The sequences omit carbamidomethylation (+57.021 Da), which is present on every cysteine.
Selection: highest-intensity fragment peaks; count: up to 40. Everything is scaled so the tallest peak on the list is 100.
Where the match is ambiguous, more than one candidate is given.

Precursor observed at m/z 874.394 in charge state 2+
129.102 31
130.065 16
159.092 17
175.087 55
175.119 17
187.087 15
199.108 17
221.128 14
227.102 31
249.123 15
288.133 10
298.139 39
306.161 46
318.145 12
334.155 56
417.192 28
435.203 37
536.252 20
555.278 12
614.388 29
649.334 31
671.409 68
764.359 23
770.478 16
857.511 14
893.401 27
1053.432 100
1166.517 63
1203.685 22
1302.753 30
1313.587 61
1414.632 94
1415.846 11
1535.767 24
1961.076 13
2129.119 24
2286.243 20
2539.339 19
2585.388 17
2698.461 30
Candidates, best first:
- FWTFLCEDLTMER (99%)
Modified residues: only the fixed ones; Molecular formula: C79H114N18O23S2; Monoisotopic mass: 1746.7746 Da; Backbone bonds with an ion: 10 of 12; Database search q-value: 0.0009; Organism: Nematostella vectensis
Annotated peaks:
| m/z | ion |
|---|---|
| 159.092 | imm W |
| 175.119 | y1+ |
| 221.128 | internal-TF-CO |
| 249.123 | internal-TF |
| 288.133 | internal-WT |
| 306.161 | a2+ |
| 334.155 | b2+ |
| 417.192 | b3-H2O+ |
| 435.203 | b3+ |
| 536.252 | y4+ |
| 649.334 | y5+ |
| 764.359 | y6+ |
| 893.401 | y7+ |
| 1053.432 | y8+ |
| 1166.517 | y9+ |
| 1313.587 | b10+ |
| 1414.632 | y11+ |

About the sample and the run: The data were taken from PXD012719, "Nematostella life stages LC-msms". The sample comes from Nematostella vectensis. Protease: trypsin. The instrument was Q Exactive. Peaks come from MaxQuant's processed lists, in which most multiply charged fragments are given as 1+.